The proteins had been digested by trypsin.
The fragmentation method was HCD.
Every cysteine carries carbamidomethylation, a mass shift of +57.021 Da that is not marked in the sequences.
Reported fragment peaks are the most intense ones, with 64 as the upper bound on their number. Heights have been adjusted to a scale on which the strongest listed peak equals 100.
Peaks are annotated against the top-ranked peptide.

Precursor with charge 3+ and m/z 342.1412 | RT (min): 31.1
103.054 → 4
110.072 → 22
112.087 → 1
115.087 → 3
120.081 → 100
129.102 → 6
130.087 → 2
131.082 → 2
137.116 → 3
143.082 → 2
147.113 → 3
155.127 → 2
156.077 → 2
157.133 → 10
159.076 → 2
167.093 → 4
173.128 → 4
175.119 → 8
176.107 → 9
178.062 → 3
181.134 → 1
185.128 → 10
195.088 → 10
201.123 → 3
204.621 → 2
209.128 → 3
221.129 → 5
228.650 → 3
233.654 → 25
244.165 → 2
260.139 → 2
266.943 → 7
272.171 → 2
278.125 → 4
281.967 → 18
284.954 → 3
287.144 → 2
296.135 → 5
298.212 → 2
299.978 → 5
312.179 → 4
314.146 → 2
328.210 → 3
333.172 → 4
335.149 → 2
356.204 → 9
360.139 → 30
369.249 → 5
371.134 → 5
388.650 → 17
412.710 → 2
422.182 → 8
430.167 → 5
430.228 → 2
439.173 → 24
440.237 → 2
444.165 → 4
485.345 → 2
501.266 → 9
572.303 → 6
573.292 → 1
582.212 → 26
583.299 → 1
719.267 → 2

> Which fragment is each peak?
- y1 +R, 175.119
- y2 +C, 335.149
- y3 +S, 422.182
- y4 +C, 582.212
- y5 +H, 719.267
- y5²⁺, 360.139
- y6²⁺ +G, 388.650
- y7²⁺ +T, 439.173
- y7-H2O²⁺, 430.167
- a2, 221.129
- internal TG-CO, 131.082
- internal TG, 159.076
- internal GH-CO, 167.093
- internal GH, 195.088
- internal TGH-H2O, 278.125
- internal TGH, 296.135
- imm. H, 110.072
- imm. R-NH3, 112.087
- imm. F, 120.081

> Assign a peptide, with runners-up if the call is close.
{"FTGHCSCR": "99%"}

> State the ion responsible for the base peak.
m/z 120.081 = imm. F; the immonium ion of phenylalanine.

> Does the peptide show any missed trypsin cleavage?
No missed sites.